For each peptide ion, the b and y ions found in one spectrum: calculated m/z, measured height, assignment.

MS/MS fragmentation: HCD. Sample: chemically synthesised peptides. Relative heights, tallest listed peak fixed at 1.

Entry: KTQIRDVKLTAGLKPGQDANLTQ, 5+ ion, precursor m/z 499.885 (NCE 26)
147.076;0.791 = y1
248.124;0.186 = y2
371.714;0.012 = b6^2
418.922;0.015 = b11^3
421.248;0.013 = b7^2
485.296;0.040 = b8^2
518.323;0.040 = b14^3
541.838;0.056 = b9^2
592.362;0.056 = b10^2
612.367;0.021 = b17^3
627.880;0.063 = b11^2
650.709;0.060 = b18^3
656.391;0.030 = b12^2
674.388;0.318 = b19^3
712.403;1.000 = b20^3
712.933;0.099 = b13^2
713.402;0.231 = y20^3
742.421;0.037 = b6
750.097;0.184 = b21^3
776.980;0.054 = b14^2
1011.079;0.035 = b19^2
1068.100;0.059 = b20^2
1069.600;0.013 = y20^2

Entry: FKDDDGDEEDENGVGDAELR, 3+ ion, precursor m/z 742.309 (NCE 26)
175.119;0.034 = y1
276.171;0.029 = b2
288.203;0.085 = y2
380.203;0.011 = y7^2
391.198;0.008 = b3
417.246;0.016 = y3
465.736;0.014 = y9^2
488.283;0.122 = y4
506.225;0.025 = b4
526.196;0.011 = b9^2
583.710;0.049 = b10^2
603.310;0.106 = y5
621.251;0.034 = b5
648.231;0.027 = b11^2
660.331;1.000 = y6
678.273;0.014 = b6
705.252;0.041 = b12^2
733.763;0.120 = b13^2
759.400;0.106 = y7
783.297;0.038 = b14^2
793.300;0.042 = b7
816.421;0.195 = y8
922.342;0.045 = b8
930.464;0.086 = y9
1051.385;0.046 = b9
1059.506;0.013 = y10
1166.412;0.056 = b10
1174.533;0.011 = y11
1295.455;0.048 = b11
1466.519;0.049 = b13

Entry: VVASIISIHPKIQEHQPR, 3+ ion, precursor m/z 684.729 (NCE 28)
175.119;0.010 = y1
199.144;0.296 = b2
270.181;0.064 = b3
272.172;0.030 = y2
357.213;0.035 = b4
400.230;0.010 = y3
470.297;0.018 = b5
537.289;0.029 = y4
566.815;0.084 = y9^2
583.381;0.005 = b6
635.344;0.117 = y10^2
666.332;0.010 = y5
670.413;0.009 = b7
691.886;0.041 = y11^2
735.402;0.237 = y12^2
791.944;0.426 = y13^2
794.390;0.020 = y6
848.486;0.141 = y14^2
892.002;0.317 = y15^2
907.474;0.018 = y7
920.556;0.005 = b9
927.521;1.000 = y16^2
977.055;0.082 = y17^2
1035.569;0.011 = y8
1132.622;0.173 = y9
1269.681;0.036 = y10
1382.765;0.005 = y11
1469.797;0.008 = y12

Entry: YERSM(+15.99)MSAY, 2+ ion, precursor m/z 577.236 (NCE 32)
182.081;1.000 = y1
253.118;0.262 = y2
293.113;0.058 = b2
342.145;0.096 = b5^2
449.214;0.050 = b3
451.181;0.103 = b7^2
536.246;0.050 = b4
683.282;0.297 = b5
814.322;0.194 = b6
861.359;0.039 = y7
901.354;0.304 = b7
972.391;0.385 = b8
990.402;0.029 = y8